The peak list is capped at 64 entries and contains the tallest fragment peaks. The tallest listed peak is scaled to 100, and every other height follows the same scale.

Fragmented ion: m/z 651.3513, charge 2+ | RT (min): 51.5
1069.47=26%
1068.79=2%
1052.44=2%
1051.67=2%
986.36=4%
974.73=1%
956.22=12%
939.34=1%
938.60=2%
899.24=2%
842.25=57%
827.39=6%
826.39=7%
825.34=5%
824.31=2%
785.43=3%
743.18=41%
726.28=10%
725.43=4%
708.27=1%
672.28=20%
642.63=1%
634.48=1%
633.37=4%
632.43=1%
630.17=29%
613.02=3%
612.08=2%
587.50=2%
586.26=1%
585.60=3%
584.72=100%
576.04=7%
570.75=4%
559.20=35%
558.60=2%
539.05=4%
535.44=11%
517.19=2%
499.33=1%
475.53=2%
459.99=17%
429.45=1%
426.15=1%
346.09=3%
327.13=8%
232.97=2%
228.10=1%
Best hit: TDVSNLIVNLVD
Reliability: 99%
Modified residues: none | Calculated monoisotopic mass: 1300.6874 Da | Precursor mass error: +0.5 ppm | Order not shown by the fragments: T1-V3, S4-N5, V11-D12
Fragment assignments:
* 232.97 = y2
* 346.09 = y3
* 459.99 = y4
* 517.19 = b5
* 559.20 = y5
* 612.08 = b6-H2O
* 613.02 = b6-NH3
* 630.17 = b6
* 672.28 = y6
* 725.43 = b7-H2O
* 726.28 = b7-NH3
* 743.18 = b7
* 785.43 = y7
* 824.31 = b8-H2O
* 825.34 = b8-NH3
* 842.25 = b8
* 956.22 = b9
* 986.36 = y9
* 1069.47 = b10

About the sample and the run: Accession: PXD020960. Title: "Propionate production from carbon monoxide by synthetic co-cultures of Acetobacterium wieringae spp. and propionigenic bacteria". Organisms in this study: Acetobacterium wieringae and Anaerotignum neopropionicum DSM 3847. Conditions of this sample: strain: Acetobacterium wieringae strain JM + Anaerotignum neopropionicum DSM 3847; material: cell pellet; treatment: carbon monoxide with 20 mM acetate; medium: basal medium with 1 mM formate, 0.1 g/L yeast extract, 20 mM acetate, CO/N2/CO2 (50:30:20) headspace; time: day 15; extract: SDS lysate, in-gel trypsin digest; fraction: gel slice 3. Proteins were digested with trypsin. Acquired on LTQ Orbitrap with CID. MS2 resolution: low (0.5 m/z tolerance).